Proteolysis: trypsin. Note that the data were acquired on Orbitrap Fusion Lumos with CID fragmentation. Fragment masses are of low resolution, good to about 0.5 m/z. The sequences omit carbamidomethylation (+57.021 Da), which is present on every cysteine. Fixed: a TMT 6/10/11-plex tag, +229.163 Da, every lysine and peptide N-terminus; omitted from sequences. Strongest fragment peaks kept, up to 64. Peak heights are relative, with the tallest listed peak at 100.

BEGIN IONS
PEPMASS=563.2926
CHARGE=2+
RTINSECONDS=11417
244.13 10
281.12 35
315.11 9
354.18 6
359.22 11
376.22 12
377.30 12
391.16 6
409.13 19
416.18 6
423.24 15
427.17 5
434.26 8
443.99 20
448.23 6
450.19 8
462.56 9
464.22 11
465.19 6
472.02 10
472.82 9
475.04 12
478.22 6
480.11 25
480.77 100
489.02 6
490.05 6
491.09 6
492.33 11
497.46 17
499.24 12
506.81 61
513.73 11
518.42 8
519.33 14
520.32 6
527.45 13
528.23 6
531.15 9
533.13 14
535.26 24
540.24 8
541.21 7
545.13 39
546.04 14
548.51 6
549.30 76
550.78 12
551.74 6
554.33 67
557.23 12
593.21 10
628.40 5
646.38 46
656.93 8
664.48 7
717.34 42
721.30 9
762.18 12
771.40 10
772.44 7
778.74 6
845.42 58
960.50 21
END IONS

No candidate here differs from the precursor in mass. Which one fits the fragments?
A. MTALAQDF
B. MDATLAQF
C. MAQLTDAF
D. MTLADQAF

MTALAQDF, choice A. How many b and y ions does each candidate match? 11 for A, 2 for B, 1 for C and 6 for D.

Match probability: 99%
Fragment annotation: 281.12 y2+, 391.16 y3-H2O+, 409.13 y3+, 434.26 a2+, 480.11 y4+, 533.13 b3+, 554.33 prec-H2O++, 593.21 y5+, 628.40 b4-H2O+, 646.38 b4+, 717.34 b5+, 845.42 b6+, 960.50 b7+